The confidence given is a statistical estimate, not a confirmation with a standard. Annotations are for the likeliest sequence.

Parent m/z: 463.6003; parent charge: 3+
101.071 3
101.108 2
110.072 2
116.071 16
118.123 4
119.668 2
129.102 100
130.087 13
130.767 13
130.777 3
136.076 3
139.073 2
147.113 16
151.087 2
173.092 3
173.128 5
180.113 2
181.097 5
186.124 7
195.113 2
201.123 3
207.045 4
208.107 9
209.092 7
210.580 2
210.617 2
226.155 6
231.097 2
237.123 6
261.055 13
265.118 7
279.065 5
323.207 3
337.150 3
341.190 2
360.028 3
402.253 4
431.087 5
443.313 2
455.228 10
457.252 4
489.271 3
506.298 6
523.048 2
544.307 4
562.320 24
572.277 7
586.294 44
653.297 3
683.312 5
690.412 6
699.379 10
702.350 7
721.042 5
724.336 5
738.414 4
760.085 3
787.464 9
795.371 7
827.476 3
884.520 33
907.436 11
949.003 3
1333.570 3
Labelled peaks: 101.108 -> imm(K); 129.102 -> y1-H2O+; 130.087 -> y1-NH3+; 147.113 -> y1+; 173.128 -> a2+; 201.123 -> b2+; 341.190 -> b6-H2O++; 402.253 -> y7++; 544.307 -> y5-H2O+; 562.320 -> y5+; 586.294 -> b5+; 690.412 -> y6+; 699.379 -> b6+; 827.476 -> b7+
Ranked matches:
1. TVRNDLKTEGKK [90%]
Error: +0.5 ppm
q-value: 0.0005
From protein: Ataxin-3 (ATXN3, P54252)
Position in protein: 350-361

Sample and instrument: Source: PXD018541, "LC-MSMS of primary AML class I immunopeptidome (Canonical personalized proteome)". Material from Homo sapiens was analysed. Recorded for this sample: material: leukemic blasts; clinical group: acute myeloid leukemia; extract: MHC class I peptides. Note that the peptides were measured with no protease digestion. Note that the instrument was Q Exactive HF.